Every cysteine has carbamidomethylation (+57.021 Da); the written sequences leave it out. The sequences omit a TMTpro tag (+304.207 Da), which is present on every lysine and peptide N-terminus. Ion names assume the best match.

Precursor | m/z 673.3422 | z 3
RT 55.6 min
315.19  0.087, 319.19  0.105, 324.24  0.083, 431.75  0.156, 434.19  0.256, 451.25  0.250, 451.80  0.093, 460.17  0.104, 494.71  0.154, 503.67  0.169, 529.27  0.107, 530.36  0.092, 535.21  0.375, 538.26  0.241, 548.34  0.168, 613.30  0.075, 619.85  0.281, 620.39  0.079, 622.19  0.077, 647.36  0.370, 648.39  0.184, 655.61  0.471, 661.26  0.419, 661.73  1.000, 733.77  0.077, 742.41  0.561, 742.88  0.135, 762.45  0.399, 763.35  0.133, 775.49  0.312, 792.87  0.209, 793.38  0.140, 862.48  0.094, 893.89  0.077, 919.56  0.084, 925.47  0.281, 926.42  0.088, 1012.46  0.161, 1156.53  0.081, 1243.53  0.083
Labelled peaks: [(319.19, "y3 +SGR"), (434.19, "y4 +D"), (535.21, "y5 +T"), (648.39, "y6 +L"), (762.45, "y7 +N"), (925.47, "y8 +Y"), (1012.46, "y9 +S"), (1156.53, "y11 +GS"), (1243.53, "y12 +S"), (622.19, "y12^2"), (548.34, "b3 +VGS"), (647.36, "b4 +V"), (324.24, "b4^2"), (775.49, "b5 +Q"), (862.48, "b6 +S"), (431.75, "b6^2"), (919.56, "b7 +G"), (503.67, "b8^2 +S"), (742.41, "b12^2"), (792.87, "b13^2 +T"), (893.89, "b15^2 +DS"), (613.30, "y12-H2O^2"), (494.71, "b8-H2O^2"), (538.26, "b9-H2O^2"), (619.85, "b10-H2O^2"), (763.35, "y7+i"), (926.42, "y8+i")]
Best hit: VGSVQSGSSYNLTDSGR (0.99)
Mods: only the fixed ones
Elemental formula: C77[13C]7H137N23[15N]2O32
Calculated monoisotopic mass: 2017.0037 Da
Explained intensity: 63%
Bonds covered: 13 of 16
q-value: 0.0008
From protein: Neutral metalloproteinase (KY5_5586c, A0A291QGJ2)
Protein positions: 241-257
Species: Streptomyces formicae
Cleavage: one end was not made by the enzyme
Residues whose order the peaks leave open: V1-S3, G16-R17

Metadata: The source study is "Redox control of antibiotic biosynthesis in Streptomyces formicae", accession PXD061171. Sample: Streptomyces formicae. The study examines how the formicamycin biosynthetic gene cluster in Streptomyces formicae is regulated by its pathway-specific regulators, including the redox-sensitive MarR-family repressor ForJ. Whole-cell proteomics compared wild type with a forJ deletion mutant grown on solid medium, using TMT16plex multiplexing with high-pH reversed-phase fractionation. Sample conditions: material: whole-cell biomass; medium: SFM agar; time: 5 days growth. The proteins had been digested by trypsin. Which instrument and fragmentation? Orbitrap Eclipse and CID. Low-resolution MS/MS; allow 0.5 m/z on fragment masses.